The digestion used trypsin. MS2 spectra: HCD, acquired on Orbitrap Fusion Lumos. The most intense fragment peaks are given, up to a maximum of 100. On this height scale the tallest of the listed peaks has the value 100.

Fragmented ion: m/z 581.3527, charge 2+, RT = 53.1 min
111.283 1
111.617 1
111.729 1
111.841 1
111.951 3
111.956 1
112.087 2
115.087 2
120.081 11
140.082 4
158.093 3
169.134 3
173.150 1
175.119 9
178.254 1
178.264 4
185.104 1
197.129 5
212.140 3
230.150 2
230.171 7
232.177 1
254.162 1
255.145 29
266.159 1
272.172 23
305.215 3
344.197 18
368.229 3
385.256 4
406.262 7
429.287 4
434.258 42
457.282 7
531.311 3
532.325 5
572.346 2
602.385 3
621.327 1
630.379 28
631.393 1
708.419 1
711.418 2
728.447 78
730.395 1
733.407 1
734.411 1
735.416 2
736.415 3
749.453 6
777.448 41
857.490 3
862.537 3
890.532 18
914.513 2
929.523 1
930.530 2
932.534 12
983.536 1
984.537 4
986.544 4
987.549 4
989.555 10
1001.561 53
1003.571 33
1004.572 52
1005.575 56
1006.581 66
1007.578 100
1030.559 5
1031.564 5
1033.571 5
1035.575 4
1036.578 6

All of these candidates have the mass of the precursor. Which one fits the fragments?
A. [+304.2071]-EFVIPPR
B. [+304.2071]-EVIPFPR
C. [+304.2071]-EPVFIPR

Choice C ([+304.2071]-EPVFIPR). Matches (b and y ions) = 5 for A, 5 for B and 11 for C.

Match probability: 99%
Assignments: 112.087 is immonium R-NH3, 120.081 is immonium F, 158.093 is y1-NH3, 175.119 is y1, 254.162 is y2-H2O, 255.145 is y2-NH3, 272.172 is y2, 305.215 is cleaved tag, 344.197 is int PVF, 368.229 is y3-NH3, 385.256 is y3, 406.262 is a1, 434.258 is b1, 457.282 is int PVFI, 531.311 is b2, 532.325 is y4, 572.346 is prec-H2O^2, 602.385 is a3, 630.379 is b3, 631.393 is y5, 711.418 is y6-NH3, 728.447 is y6, 749.453 is a4, 777.448 is b4, 862.537 is a5, 890.532 is b5